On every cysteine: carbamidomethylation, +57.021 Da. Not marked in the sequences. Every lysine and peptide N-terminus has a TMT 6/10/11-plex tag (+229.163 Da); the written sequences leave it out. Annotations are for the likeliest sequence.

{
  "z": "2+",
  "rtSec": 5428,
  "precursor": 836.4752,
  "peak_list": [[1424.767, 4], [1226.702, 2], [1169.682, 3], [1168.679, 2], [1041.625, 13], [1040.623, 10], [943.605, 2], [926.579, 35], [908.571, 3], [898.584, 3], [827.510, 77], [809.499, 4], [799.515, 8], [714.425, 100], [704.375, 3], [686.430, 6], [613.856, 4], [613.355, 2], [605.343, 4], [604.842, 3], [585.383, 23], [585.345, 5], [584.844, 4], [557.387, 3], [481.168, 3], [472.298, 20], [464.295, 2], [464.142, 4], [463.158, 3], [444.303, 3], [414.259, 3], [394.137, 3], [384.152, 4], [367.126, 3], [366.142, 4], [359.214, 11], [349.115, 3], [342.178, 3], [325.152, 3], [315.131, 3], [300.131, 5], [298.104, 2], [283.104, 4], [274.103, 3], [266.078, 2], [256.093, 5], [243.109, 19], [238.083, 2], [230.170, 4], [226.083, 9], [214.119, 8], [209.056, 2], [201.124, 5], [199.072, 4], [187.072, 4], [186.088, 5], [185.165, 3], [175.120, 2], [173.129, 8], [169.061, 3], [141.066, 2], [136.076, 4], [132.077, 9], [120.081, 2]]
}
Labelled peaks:
359.214	b_1
472.298	b_2
585.383	b_3
714.425	b_4
827.510	b_5
926.579	b_6
1040.623	b_7
1168.679	b_8
809.499	b_5-18
908.571	b_6-18
444.303	a_2
557.387	a_3
686.430	a_4
799.515	a_5
898.584	a_6
169.061	int. GE-18
173.129	int. SI-28
186.088	int. QG
187.072	int. GE
201.124	int. SI
214.119	int. VN
243.109	int. NQ
256.093	int. GES-18
274.103	int. GES
300.131	int. NQG
315.131	int. QGE
342.178	int. VNQ
230.170	tag ion
Leading candidate: ELIEIVNQGESIV (0.99)
Chemical formula: C71[13C]4H127N16[15N]O25
Theoretical neutral mass: 1670.9294 Da
Error: +3.9 ppm
Explained intensity: 74%
Bond coverage: 8 of 12
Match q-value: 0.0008
Protein: Heat shock 70 kDa protein cognate 5 (Hsc70-5, P29845)
Residues: 577-589
Precursor neutral mass: 1670.936 Da
Termini: one end was not made by the enzyme
Stretches of unproven order: G9-V13

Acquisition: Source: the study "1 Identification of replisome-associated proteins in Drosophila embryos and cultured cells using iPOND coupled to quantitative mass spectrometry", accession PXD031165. Sample organism: Drosophila melanogaster. Sample details: extract: iPOND streptavidin pull-down of EdU-labelled nascent chromatin; multiplexed conditions: EdU pulse and thymidine chase replicates. Enzyme used for proteolysis: trypsin. The spectra were recorded with HCD fragmentation.